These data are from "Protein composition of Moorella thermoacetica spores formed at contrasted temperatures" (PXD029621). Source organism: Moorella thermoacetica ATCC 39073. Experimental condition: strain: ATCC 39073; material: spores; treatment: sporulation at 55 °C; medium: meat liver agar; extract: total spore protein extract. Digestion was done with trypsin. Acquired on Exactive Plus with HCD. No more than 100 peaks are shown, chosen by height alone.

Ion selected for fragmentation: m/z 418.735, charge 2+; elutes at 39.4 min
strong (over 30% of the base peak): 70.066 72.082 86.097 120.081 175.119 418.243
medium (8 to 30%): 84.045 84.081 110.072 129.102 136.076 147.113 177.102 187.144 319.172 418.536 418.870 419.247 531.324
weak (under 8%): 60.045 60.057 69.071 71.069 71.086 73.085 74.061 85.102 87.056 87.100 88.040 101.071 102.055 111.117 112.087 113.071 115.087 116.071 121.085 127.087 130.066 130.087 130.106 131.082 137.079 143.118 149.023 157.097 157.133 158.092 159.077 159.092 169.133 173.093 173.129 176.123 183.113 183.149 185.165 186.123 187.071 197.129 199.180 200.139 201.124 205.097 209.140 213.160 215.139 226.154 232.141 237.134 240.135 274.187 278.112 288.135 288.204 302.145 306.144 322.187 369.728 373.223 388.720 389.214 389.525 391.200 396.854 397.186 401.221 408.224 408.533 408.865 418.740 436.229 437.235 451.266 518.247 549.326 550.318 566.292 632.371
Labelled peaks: 175.12: y1 +R, 232.14: y2 +G, 319.17: y3 +S, 531.32: y5 +LV, 632.37: y6 +T, 205.10: b2 +GF, 306.14: b3 +T, 158.09: y1-NH3, 302.15: y3-NH3, 288.14: b3-H2O, 401.22: b4-H2O, 177.10: a2, 185.17: int LV-CO, 187.14: int TL-CO, 197.13: int TL-H2O, 213.16: int LV, 215.14: int TL, 60.05: imm. S, 72.08: imm. V, 74.06: imm. T, 86.10: imm. L/I, 112.09: imm. R-NH3, 120.08: imm. F, 73.09: imm. V M+1, 87.10: imm. L/I M+1, 121.09: imm. F M+1, 176.12: y1 M+1
Proposed peptide: GFTLVSGR
Chance of being right: 0.98
Could also be: none in contention
PTMs: none
Formula: C37H61N11O11
Calculated monoisotopic mass: 835.4552 Da
Share of listed intensity explained: 44%
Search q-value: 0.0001
Stretches of unproven order: G1-F2, L4-V5